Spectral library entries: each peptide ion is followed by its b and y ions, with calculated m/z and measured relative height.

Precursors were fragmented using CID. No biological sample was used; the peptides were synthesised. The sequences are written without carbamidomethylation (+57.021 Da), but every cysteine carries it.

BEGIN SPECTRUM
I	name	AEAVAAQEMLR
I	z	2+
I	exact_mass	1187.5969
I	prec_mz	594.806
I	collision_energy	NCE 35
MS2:
175.119|9 y1
201.087|16 b2
272.124|31 b3
288.203|14 y2
338.676|4 y5++
371.193|24 b4
374.195|4 y6++
409.713|3 y7++
419.243|11 y3
442.230|21 b5
459.247|4 y8++
494.766|30 y9++
513.267|18 b6
548.286|34 y4
559.287|15 y10++
641.325|9 b7
676.345|34 y5
747.382|58 y6
770.368|7 b8
818.419|100 y7
901.408|14 b9
917.487|18 y8
988.524|17 y9
1014.492|20 b10
END SPECTRUM

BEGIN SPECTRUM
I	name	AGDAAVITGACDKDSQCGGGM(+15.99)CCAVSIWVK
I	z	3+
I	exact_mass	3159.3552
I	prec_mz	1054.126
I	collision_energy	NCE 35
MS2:
386.167|12 b5
432.261|28 y3
485.235|20 b6
545.345|12 y4
561.775|4 y9++
598.320|20 b7
615.793|4 b13++
632.377|56 y5
635.293|4 y10++
673.306|4 b14++
692.315|12 y12++
699.367|12 b8
716.822|12 b15++
731.445|28 y6
756.389|12 b9
780.852|12 b16++
800.841|12 y14++
802.482|24 y7
827.426|20 b10
860.867|32 b17++
864.870|16 y15++
889.378|40 b18++
908.386|24 y16++
917.888|28 b19++
946.399|40 b20++
962.513|52 y8
965.899|28 y17++
987.456|32 b11
1019.917|16 b21++
1029.947|28 y18++
1087.460|8 y19++
1099.932|16 b22++
1102.483|4 b12
1122.543|16 y9
1167.476|28 y20++
1179.947|16 b23++
1202.994|40 y21++
1215.466|24 b24++
1230.578|8 b13
1231.505|68 y22++
1265.000|96 b25++
1269.579|12 y10
1282.029|44 y23++
1308.516|24 b26++
1326.600|20 y11
1338.571|100 y24++
1345.605|12 b14
1365.058|56 b27++
1383.622|4 y12
1388.105|36 y25++
1423.624|20 y26++
1432.637|12 b15
1440.643|16 y13
1458.098|16 b28++
1459.142|20 y27++
1507.632|44 b29++
1545.166|8 y29++
1560.696|20 b16
1600.674|8 y14
1720.727|4 b17
1777.748|4 b18
1834.769|12 b19
END SPECTRUM

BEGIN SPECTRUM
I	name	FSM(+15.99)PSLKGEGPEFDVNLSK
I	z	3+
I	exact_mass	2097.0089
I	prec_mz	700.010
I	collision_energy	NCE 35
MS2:
235.108|1 b2
382.143|4 b3
461.272|1 y4
524.769|6 y9++
525.750|2 b10++
553.280|4 y10++
560.340|3 y5
638.798|3 b12++
646.312|2 y12++
675.367|4 y6
679.312|16 b6
710.359|3 y13++
766.901|2 y14++
769.845|2 b14++
810.417|3 y15++
819.379|1 b15++
822.436|5 y7
858.944|100 y16++
876.401|2 b16++
932.943|18 b17++
951.478|1 y8
975.977|2 y18++
976.459|3 b18++
993.471|2 b9
1048.531|1 y9
1050.492|2 b10
1105.552|2 y10
END SPECTRUM

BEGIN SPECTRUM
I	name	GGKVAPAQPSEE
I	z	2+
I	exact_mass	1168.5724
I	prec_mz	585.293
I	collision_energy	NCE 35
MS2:
243.145|2 b3
277.103|2 y2
342.214|6 b4
355.203|1 b8++
403.730|2 b9++
413.251|73 b5
447.246|1 b10++
461.188|88 y4
510.303|5 b6
511.767|22 b11++
528.272|5 y10++
660.284|4 y6
709.399|80 b8
757.336|100 y7
806.452|1 b9
828.373|9 y8
893.484|6 b10
927.442|4 y9
1022.527|6 b11
END SPECTRUM

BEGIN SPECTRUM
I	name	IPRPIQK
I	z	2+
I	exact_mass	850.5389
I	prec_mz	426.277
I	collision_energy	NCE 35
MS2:
147.113|14 y1
211.144|3 b2
243.158|1 y4++
275.171|8 y2
289.195|1 b5++
321.208|5 y5++
353.224|21 b6++
367.245|7 b3
369.735|100 y6++
388.255|2 y3
464.298|3 b4
485.308|8 y4
577.382|26 b5
641.409|8 y5
705.441|61 b6
738.462|25 y6
END SPECTRUM